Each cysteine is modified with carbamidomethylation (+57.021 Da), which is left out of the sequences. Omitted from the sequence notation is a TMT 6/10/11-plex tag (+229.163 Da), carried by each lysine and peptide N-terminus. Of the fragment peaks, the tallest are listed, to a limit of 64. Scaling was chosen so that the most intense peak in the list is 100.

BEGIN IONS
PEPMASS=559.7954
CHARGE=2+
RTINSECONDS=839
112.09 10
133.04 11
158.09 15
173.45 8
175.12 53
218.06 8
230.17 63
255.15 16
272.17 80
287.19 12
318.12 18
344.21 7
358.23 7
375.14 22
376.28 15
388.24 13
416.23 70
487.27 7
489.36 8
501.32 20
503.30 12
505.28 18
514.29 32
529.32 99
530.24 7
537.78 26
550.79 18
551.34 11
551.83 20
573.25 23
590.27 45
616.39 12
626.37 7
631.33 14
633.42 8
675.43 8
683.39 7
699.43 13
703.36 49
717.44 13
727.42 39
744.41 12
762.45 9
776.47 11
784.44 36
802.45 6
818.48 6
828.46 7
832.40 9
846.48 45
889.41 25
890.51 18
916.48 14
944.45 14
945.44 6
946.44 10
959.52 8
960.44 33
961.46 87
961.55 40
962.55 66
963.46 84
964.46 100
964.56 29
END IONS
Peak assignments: [(175.12, "y1"), (590.27, "y5"), (703.36, "y6"), (832.40, "y7"), (287.19, "b1"), (416.23, "b2"), (529.32, "b3"), (626.37, "b4"), (727.42, "b5"), (784.44, "b6"), (158.09, "y1-NH3"), (318.12, "y2-NH3"), (375.14, "y3-NH3"), (573.25, "y5-NH3"), (388.24, "a2"), (501.32, "a3"), (699.43, "a5"), (550.79, "p-H2O++"), (112.09, "R-NH3 immonium"), (133.04, "C(cam) immonium"), (230.17, "tag ion")]
Call: GELPTGCR, probability 99%
Chemical formula: C43[13C]4H80N13[15N]O15S; Calculated monoisotopic mass: 1117.5753 Da; Backbone bonds with an ion: 7 of 7; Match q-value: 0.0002; Protein match: Isoform 7 of Outer dense fiber protein 2 (ODF2, Q5BJF6-7); Residues: 2-9; Observed mass: 1117.576 Da; Order not fixed by the main ion series: none

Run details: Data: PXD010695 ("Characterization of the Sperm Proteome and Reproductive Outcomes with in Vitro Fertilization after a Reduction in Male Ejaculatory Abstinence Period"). The origin of the sample is Homo sapiens. Sample details: material: sperm from semen; clinical group: normal. Digestion protease: trypsin. Setup: Orbitrap Fusion, HCD.